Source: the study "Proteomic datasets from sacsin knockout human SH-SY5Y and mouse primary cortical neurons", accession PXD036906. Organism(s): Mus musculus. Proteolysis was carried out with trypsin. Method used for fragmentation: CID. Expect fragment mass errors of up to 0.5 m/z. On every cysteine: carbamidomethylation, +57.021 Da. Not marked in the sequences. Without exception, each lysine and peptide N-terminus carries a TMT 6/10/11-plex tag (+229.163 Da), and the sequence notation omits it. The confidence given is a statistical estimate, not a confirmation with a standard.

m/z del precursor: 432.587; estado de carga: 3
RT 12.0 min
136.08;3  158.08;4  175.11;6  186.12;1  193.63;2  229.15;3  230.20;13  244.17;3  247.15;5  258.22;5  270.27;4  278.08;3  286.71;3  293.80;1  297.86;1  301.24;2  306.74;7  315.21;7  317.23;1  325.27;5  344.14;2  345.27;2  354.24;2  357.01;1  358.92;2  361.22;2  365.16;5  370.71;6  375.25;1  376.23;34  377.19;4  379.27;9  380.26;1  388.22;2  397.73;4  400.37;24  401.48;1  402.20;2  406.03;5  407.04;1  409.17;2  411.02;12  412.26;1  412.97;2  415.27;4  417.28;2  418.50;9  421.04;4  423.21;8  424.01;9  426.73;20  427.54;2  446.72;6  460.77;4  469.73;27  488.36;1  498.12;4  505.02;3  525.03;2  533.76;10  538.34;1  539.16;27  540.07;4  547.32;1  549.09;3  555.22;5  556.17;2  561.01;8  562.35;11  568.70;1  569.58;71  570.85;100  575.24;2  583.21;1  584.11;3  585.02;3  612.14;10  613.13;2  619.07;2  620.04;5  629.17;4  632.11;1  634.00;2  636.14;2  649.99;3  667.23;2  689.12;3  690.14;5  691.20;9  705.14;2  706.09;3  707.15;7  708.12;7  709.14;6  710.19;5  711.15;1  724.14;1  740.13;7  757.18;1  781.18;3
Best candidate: REGGQYK
Assignment confidence: 98%
Chemical formula: C51[13C]8H96N14[15N]2O16
Theoretical neutral mass: 1294.7399 Da
Bond coverage: 2 of 6
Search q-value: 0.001
From protein: Ryanodine receptor 2 (Ryr2, E9Q401)
Location: 4385-4391
Species: Mus musculus
Observed mass: 1294.739 Da
Stretches of unproven order: R1-Q5
Peak identities:
m/z 376.23: y1
m/z 539.16: y2
m/z 379.27: b5++
m/z 426.73: precursor-H2O+++
m/z 136.08: imm. Y
m/z 377.19: y1 isotope
m/z 540.07: y2 isotope